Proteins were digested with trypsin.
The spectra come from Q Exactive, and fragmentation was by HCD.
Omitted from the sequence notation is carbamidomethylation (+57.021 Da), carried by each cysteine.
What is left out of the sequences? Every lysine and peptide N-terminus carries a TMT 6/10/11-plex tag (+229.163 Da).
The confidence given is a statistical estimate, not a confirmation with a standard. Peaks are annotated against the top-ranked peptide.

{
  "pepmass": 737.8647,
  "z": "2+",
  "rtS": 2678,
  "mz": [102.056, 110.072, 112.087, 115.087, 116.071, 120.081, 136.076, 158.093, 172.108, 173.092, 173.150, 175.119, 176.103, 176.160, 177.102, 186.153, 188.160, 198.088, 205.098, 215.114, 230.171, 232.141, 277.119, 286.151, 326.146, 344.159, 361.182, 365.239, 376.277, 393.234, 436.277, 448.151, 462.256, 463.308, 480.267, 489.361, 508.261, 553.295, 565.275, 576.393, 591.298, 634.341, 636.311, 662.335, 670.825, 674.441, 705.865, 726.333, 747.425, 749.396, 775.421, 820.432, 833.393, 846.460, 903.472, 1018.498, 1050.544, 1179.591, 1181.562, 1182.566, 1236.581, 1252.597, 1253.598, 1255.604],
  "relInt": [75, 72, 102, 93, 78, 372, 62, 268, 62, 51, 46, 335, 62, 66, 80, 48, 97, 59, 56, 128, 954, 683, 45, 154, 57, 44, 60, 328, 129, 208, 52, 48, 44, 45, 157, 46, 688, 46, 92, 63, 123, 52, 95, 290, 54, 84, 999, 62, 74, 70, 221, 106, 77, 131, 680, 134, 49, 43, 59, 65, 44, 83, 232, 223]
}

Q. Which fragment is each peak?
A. [(175.119, "y1 +R"), (232.141, "y2 +G"), (361.182, "y3 +E"), (565.275, "y5 +GF"), (636.311, "y6 +A"), (749.396, "y7 +L"), (820.432, "y8 +A"), (393.234, "b1 +Y"), (508.261, "b2 +D"), (726.333, "b4 +M[+15.9949]A"), (158.093, "y1-NH3"), (215.114, "y2-NH3"), (344.159, "y3-NH3"), (903.472, "y9-CH4SO"), (1018.498, "y10-CH4SO"), (591.298, "b3-CH4SO"), (662.335, "b4-CH4SO"), (775.421, "b5-CH4SO"), (846.460, "b6-CH4SO"), (1050.544, "b8-CH4SO"), (1179.591, "b9-CH4SO"), (365.239, "a1"), (480.267, "a2"), (705.865, "parent-CH4SO^2+"), (102.056, "immonium E"), (112.087, "immonium R-NH3"), (120.081, "immonium F"), (136.076, "immonium Y"), (230.171, "whole tag")]

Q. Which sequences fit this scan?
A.
1. YDM[+15.9949]ALAGFEGR 98%